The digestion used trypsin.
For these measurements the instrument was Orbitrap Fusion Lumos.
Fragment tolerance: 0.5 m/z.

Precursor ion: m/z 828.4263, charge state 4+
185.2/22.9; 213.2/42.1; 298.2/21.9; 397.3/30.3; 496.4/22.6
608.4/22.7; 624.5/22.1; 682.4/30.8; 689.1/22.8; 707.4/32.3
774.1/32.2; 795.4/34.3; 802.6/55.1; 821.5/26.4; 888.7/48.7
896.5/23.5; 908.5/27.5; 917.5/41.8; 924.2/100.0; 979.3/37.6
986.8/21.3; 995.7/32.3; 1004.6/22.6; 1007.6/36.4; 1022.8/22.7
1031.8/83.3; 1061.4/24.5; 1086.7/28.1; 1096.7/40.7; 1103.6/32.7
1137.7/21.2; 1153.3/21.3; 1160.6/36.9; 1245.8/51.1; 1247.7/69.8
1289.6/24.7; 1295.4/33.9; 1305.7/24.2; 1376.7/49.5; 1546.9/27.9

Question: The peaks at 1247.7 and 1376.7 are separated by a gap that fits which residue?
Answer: The spacing comes out at 129.0. That corresponds to glutamate (E), residue mass 129.0.

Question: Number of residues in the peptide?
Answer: It has 31 residues.

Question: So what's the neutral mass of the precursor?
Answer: 3309.676 Da, found by subtracting 1.00728 from the m/z and multiplying the difference by 4.

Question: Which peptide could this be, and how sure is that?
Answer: VLIPEAVVGELESQANDGLESGWDGLSELKR
Est. probability: 99%

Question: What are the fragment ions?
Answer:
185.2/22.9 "a2"; 213.2/42.1 "b2"; 298.2/21.9 "a3"; 397.3/30.3 "?"; 496.4/22.6 "?"
608.4/22.7 "?"; 624.5/22.1 "y11(2+)"; 682.4/30.8 "?"; 689.1/22.8 "y12(2+)"; 707.4/32.3 "?"
774.1/32.2 "y14(2+)"; 795.4/34.3 "?"; 802.6/55.1 "y7"; 821.5/26.4 "b8"; 888.7/48.7 "y16(2+)"
896.5/23.5 "?"; 908.5/27.5 "?"; 917.5/41.8 "y8"; 924.2/100.0 "y17(2+)"; 979.3/37.6 "?"
986.8/21.3 "?"; 995.7/32.3 "?"; 1004.6/22.6 "?"; 1007.6/36.4 "b10"; 1022.8/22.7 "?"
1031.8/83.3 "y19(2+)"; 1061.4/24.5 "?"; 1086.7/28.1 "?"; 1096.7/40.7 "?"; 1103.6/32.7 "y9"
1137.7/21.2 "?"; 1153.3/21.3 "?"; 1160.6/36.9 "y10"; 1245.8/51.1 "y23(2+)"; 1247.7/69.8 "y11"
1289.6/24.7 "?"; 1295.4/33.9 "y24(2+)"; 1305.7/24.2 "?"; 1376.7/49.5 "y12"; 1546.9/27.9 "y14"

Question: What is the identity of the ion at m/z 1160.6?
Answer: The ion observed at m/z 1160.6 is y10. It represents the last 10 residues (GWDGLSELKR), charge 1+.

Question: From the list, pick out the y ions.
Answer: y7, y8, y9, y10, y11, y12, y14, y16, y17, y19, y23 and y24.

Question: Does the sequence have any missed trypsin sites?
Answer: 1, C-terminal to K30.

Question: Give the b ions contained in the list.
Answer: b2, b8 and b10.